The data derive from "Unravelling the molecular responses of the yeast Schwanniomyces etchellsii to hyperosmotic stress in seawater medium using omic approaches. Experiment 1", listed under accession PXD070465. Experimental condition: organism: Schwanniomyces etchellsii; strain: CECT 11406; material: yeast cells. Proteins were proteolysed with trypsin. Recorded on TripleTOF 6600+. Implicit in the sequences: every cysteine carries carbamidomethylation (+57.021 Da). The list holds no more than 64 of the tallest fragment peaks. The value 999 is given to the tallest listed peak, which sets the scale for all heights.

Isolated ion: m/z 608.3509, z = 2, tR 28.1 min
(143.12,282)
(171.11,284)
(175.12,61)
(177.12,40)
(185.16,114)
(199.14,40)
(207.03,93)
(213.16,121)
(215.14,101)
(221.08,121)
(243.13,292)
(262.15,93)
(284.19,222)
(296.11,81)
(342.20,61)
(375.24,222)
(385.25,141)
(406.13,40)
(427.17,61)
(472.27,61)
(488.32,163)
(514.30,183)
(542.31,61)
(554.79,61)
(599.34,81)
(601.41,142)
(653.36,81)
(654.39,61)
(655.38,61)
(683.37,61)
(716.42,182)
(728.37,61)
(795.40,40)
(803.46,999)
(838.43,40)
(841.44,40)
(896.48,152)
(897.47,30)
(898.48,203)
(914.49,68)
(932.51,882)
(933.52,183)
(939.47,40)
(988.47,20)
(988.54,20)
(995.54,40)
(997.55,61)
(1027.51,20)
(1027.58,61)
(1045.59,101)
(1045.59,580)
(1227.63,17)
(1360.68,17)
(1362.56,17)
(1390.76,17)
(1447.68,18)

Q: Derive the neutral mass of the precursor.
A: Evaluating 2 × (m/z − 1.00728) gives 1214.687 Da.

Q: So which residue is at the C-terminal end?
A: Arginine [R].

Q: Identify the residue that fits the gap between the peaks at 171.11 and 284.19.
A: Between the peaks lies a gap of 113.08, matching leucine or isoleucine (L/I), for which the residue mass is 113.08.

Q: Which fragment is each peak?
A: y1 = 175.12, y2 = 262.15, y3 = 375.24, y4 = 488.32, y5 = 601.41, y6 = 716.42, y7 = 803.46, y8 = 932.51, y9 = 1045.59, b2 = 171.11, b3 = 284.19, b7 = 728.37, y8-H2O = 914.49, y9-H2O = 1027.58, y9-H2O++ = 514.30, a2 = 143.12, precursor-H2O++ = 599.34, int LE-CO = 215.14, int LE = 243.13, int DLL = 342.20

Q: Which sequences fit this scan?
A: GILESDLLLSR
How sure: 99%

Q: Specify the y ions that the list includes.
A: y1, y2, y3, y4, y5, y6, y7, y8 and y9.

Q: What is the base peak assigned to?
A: Peak at m/z 803.46, assigned y7: the last 7 residues (SDLLLSR), charge 1+.

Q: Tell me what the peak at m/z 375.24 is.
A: m/z: 375.24 | Ion: y3 | Description: the last 3 residues (LSR), charge 1+